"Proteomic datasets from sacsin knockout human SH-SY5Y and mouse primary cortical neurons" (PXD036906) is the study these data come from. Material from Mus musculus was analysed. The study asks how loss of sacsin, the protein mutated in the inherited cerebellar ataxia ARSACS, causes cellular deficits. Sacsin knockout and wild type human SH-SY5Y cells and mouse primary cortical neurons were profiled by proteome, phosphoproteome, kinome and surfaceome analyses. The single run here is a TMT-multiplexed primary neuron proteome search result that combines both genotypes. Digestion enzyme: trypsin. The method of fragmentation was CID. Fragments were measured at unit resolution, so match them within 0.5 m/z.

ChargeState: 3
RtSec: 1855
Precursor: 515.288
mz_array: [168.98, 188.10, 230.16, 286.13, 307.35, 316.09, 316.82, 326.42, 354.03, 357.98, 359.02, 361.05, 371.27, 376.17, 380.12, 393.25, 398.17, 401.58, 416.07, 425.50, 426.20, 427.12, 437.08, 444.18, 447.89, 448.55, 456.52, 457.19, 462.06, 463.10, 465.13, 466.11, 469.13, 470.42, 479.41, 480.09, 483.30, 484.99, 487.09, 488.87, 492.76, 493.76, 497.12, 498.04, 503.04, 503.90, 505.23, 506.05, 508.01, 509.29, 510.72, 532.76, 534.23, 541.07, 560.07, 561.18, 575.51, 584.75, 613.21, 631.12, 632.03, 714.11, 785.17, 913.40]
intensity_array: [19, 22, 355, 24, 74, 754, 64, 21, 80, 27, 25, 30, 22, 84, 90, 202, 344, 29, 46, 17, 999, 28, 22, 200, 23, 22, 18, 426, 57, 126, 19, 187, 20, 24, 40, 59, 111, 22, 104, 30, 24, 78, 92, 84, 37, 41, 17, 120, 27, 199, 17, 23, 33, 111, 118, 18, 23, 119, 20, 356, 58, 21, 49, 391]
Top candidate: [TMT6plex]-NESPGAQPASK[TMT6plex]
Conf.: 0.99
Other candidates: -
Formula: C60[13C]8H112N16[15N]2O22
Annotation: y1 (376.17), y2 (463.10), y3 (534.23), y4 (631.12), y5^2+ (380.12), y7^2+ (444.18), y8^2+ (492.76), b3 (560.07), b5 (714.11), b6 (785.17), b6^2+ (393.25), b7 (913.40), b7^2+ (457.19), b8^2+ (506.05), b9^2+ (541.07), b10^2+ (584.75), y4-H2O (613.21), a1 (316.09), b8-H2O^2+ or b8-NH3^2+ (497.12), precursor-H2O^3+ (509.29), b3 iso1 (561.18), y4 iso1 (632.03)